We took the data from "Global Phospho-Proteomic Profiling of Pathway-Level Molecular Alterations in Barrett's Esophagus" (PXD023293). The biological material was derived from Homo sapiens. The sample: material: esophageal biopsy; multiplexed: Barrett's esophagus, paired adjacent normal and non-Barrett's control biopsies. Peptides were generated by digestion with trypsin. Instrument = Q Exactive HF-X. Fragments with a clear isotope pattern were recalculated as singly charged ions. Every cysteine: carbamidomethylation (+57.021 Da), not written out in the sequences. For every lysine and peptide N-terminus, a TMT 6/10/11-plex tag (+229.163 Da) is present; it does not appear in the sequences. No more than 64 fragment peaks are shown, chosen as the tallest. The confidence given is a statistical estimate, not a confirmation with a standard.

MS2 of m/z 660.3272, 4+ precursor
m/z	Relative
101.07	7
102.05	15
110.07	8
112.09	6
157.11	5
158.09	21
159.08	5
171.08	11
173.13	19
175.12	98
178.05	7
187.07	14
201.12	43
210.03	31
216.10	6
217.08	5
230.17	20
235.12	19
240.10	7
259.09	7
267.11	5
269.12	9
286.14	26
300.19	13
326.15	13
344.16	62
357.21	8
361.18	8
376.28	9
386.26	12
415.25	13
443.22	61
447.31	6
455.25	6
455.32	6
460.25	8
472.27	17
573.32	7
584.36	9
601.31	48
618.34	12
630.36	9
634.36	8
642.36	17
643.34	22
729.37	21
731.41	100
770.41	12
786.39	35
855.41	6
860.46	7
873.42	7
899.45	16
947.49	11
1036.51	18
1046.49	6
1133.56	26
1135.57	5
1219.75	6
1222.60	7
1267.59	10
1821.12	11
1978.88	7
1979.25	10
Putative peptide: GQGEQGSTGGTNISSTSEPKEE
Confidence in the match: 99%
Formula: C101[13C]8H178N28[15N]2O45 | Monoisotopic mass: 2637.2771 Da | Mass error: +1.0 ppm | Protein: Extracellular matrix protein 1 (ECM1, Q16610) | Protein positions: 519-540 | Taxon: Homo sapiens | Neutral mass: 2637.280 Da | Order not shown by the fragments: G1-Q2, T8-I13, S15-T16, K20-E22
Peak labels:
101.07 immonium Q
102.05 immonium E
216.10 internal-TGG
230.17 intact tag
259.09 y2-H2O+
415.25 b2+
455.25 b3-NH3+
472.27 b3+
573.32 a4+
584.36 internal-EPK
601.31 b4+
634.36 y3+
729.37 b5+
731.41 y4+
786.39 b6+
855.41 b7-H2O+
860.46 y5+
873.42 b7+
947.49 y6+
1135.57 y8+
1222.60 y9+